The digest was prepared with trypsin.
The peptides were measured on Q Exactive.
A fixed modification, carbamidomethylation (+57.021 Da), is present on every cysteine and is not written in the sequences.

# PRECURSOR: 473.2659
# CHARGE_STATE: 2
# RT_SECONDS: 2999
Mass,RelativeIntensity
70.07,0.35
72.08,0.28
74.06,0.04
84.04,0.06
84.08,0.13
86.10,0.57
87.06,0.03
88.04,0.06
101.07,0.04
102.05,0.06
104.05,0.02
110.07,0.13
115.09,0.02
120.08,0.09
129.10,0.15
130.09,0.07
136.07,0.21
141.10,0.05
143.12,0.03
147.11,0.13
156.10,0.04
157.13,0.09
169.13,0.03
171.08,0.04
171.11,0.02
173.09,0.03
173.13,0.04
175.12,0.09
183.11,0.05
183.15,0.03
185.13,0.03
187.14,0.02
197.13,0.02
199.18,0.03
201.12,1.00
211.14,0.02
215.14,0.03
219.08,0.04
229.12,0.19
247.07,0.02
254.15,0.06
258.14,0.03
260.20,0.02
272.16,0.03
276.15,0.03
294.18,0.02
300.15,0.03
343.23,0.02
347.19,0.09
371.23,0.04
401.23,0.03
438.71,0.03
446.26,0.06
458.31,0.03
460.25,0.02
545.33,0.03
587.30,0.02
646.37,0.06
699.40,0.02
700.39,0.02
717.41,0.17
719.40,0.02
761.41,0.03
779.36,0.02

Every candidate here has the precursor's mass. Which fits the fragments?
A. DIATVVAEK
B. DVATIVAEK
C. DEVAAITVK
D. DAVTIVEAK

Option: A; peptide: DIATVVAEK.

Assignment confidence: 99%
Explained peaks: y1 (147.11) | y2 (276.15) | y3 (347.19) | y4 (446.26) | y5 (545.33) | y6 (646.37) | y7 (717.41) | b2 (229.12) | b3 (300.15) | y1-H2O (129.10) | y1-NH3 (130.09) | y2-H2O (258.14) | y7-H2O (699.40) | y7-NH3 (700.39) | a1 (88.04) | a2 (201.12) | a3 (272.16) | int. VA-CO (143.12) | int. IA-CO (157.13) | int. VA (171.11) | int. AT (173.09) | int. IA (185.13) | int. ATVV (371.23) | immonium V (72.08) | immonium T (74.06) | immonium E-H2O (84.04) | immonium K-NH3 (84.08) | immonium L/I (86.10) | immonium E (102.05)